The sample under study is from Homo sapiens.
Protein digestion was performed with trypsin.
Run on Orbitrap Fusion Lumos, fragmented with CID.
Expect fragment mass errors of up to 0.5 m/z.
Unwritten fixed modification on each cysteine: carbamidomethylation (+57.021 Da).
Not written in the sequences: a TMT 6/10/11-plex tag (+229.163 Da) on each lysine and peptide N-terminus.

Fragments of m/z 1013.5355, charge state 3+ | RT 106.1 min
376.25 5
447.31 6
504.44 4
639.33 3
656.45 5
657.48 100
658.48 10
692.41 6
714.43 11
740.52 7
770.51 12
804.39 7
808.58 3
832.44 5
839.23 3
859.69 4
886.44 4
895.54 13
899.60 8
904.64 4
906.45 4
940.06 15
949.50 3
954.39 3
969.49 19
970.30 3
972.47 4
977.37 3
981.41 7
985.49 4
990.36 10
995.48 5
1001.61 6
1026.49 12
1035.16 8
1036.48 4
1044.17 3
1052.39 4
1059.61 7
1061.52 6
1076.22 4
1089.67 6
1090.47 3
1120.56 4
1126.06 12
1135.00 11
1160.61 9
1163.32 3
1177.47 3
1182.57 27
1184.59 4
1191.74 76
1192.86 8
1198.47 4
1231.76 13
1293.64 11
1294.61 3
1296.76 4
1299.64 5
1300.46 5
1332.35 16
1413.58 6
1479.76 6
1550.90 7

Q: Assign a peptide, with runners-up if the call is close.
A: GQAGGGGPGTGPGLGEAGSLATCELPLAK - 99%

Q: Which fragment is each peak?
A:
- y1, 376.25
- y2, 447.31
- y4, 657.48
- y4 isotope, 658.48
- b7, 714.43
- b16++, 740.52
- y5, 770.51
- b18++, 804.39
- b20-H2O++, 895.54
- y6, 899.60
- b20++, 904.64
- b21++, 940.06
- b10, 969.49
- b10 isotope, 970.30
- b22++, 990.36
- b11, 1026.49
- y7, 1059.61
- b23-H2O++, 1061.52
- b24-H2O++, 1126.06
- b24++, 1135.00
- y8, 1160.61
- y22++, 1163.32
- b25-H2O++ or y23-H2O++, 1182.57
- b25++ or y23++, 1191.74
- y9, 1231.76
- b14, 1293.64
- b14 isotope, 1294.61
- b27++, 1296.76
- b28++, 1332.35
- b16, 1479.76
- b17, 1550.90

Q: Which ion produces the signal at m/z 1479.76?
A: mz=1479.76; ion=b16; description=the first 16 residues (GQAGGGGPGTGPGLGE), charge 1+

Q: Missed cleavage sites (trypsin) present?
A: No missed cleavages.

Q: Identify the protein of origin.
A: Methionine-R-sulfoxide reductase B2, mitochondrial (MSRB2, Q9Y3D2), residues 23 to 51.